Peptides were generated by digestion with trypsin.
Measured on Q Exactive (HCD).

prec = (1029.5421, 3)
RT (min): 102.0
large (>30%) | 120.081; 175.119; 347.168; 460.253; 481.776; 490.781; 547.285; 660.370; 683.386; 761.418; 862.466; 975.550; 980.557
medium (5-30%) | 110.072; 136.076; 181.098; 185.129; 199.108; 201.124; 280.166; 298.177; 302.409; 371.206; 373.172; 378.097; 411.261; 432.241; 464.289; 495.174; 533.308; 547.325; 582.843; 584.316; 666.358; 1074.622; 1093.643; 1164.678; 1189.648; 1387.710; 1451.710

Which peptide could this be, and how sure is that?
K(gg)QNVVPTVLALGSDVDM(ox)DVLTTLSLGDR
Certainty: 99%

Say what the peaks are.
683.386 b5, 547.285 y5, 862.466 y8, 347.168 y3, 975.550 y9, 761.418 y7, 175.119 y1, 481.776 b8-H2O²⁺, 660.370 y6, 460.253 y4, 980.557 b8, 490.781 b8²⁺, 584.316 b4, 280.166 int. VPT-H2O, 547.325 b9²⁺, 582.843 b10²⁺, 298.177 int. VPT, 411.261 int. PTVL, 181.098 int. PT-H2O, 432.241 b7-H2O²⁺, 1074.622 y10, 371.206 b2, 1164.678 b10, 1189.648 y11, 1387.710 y13-CH4SO, 1451.710 y13, 1093.643 b9, 666.358 b5-NH3, 378.097 int. DM(ox)D, 199.108 int. PT, 185.129 int. LA, 373.172 int. LGSD, 201.124 int. TV

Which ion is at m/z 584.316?
The annotation at m/z 584.316 is b4, which stands for the first 4 residues (KQNV), charge 1+.

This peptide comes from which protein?
Collagen alpha-2(VI) chain (COL6A2, P12110), residues 966 to 993.

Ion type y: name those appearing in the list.
y1, y3, y4, y5, y6, y7, y8, y9, y10, y11 and y13.

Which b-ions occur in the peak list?
b2, b4, b5, b8, b9 and b10.